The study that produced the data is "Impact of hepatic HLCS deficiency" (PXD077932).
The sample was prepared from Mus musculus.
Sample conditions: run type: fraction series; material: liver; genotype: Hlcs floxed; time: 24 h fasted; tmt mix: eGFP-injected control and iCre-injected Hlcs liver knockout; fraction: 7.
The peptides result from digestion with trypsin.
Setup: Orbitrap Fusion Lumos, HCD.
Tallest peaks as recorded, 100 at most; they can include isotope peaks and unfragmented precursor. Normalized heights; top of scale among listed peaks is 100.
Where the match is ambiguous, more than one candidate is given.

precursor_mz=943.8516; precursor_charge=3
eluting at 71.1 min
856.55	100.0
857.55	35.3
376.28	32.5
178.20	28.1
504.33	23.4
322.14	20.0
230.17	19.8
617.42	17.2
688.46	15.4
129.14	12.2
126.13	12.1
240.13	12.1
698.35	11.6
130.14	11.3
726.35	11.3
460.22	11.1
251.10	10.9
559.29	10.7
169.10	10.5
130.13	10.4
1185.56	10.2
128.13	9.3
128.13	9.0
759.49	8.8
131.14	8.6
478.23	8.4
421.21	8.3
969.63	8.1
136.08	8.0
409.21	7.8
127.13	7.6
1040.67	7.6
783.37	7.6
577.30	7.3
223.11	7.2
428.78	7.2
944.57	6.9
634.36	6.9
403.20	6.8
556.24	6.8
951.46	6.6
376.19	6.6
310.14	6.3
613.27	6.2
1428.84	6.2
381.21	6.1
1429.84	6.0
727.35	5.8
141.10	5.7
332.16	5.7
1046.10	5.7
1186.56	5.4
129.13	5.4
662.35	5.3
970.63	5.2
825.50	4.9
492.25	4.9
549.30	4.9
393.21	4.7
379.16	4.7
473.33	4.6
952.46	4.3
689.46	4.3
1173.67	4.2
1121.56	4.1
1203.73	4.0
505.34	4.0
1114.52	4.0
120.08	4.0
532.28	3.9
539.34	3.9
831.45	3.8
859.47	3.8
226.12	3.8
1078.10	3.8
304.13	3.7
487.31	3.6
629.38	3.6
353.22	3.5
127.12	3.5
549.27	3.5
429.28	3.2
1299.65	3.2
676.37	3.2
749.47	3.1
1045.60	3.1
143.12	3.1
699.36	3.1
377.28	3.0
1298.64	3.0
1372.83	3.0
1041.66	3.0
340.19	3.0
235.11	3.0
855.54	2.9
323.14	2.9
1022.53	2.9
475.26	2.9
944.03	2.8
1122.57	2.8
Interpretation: SYAVVGVPPDVM(ox)GIGPAYAIPAALQK(tmt) (probable); SYAVGVVPPDVM(ox)GIGPAYAIPAALQK(tmt) (outside chance)
These differ by one swap of neighbours.
Mods: oxidation on M12 and a TMT 6/10/11-plex tag on K26
Chemical formula: C128[13C]4H210N29[15N]O36S
Monoisotopic mass: 2828.5349 Da
Precursor mass error: -0.7 ppm
Intensity explained: 70%
Measured neutral mass: 2828.533 Da
Stretches of unproven order: S1-Y2, V5-G6, P8-I14, G15-A17
Ion assignments for the leading candidate: 856.55 = y6+ | 857.55 = y6+ M+1 | 376.28 = y1+ | 504.33 = y2+ | 322.14 = b3+ | 230.17 = intact tag | 617.42 = y3+ | 688.46 = y4+ | 129.14 = reporter ion | 126.13 = reporter ion | 240.13 = PAA internal | 130.14 = reporter ion | 251.10 = b2+ | 559.29 = b6-H2O+ | 169.10 = PA internal | 130.13 = reporter ion | 128.13 = reporter ion | 128.13 = reporter ion | 759.49 = y5+ | 131.14 = reporter ion | 421.21 = b4+ | 969.63 = y7+ | 136.08 = Imm-Y | 409.21 = VPPD internal | 127.13 = reporter ion | 1040.67 = y8+ | 577.30 = b6+ | 223.11 = a2+ | 428.78 = y6++ | 403.20 = b4-H2O+ | 556.24 = PPDVM(ox) internal | 310.14 = PPD internal | 613.27 = PPDVM(ox)G internal | 1428.84 = y12+ | 1429.84 = y12+ M+1 | 141.10 = PA-CO internal | 332.16 = PAY internal | 129.13 = reporter ion | 970.63 = y7+ M+1 | 549.30 = a6+ | 393.21 = a4+ | 689.46 = y4+ M+1 | 1203.73 = y9+ | 505.34 = y2+ M+1 | 226.12 = GPA internal | 304.13 = b3-H2O+ | 487.31 = y2-NH3+ | 353.22 = VGVP internal | 127.12 = reporter ion | 429.28 = y6++ M+1 | 676.37 = b7+ | 377.28 = y1+ M+1 | 1041.66 = y8+ M+1 | 235.11 = YA internal | 323.14 = b3+ M+1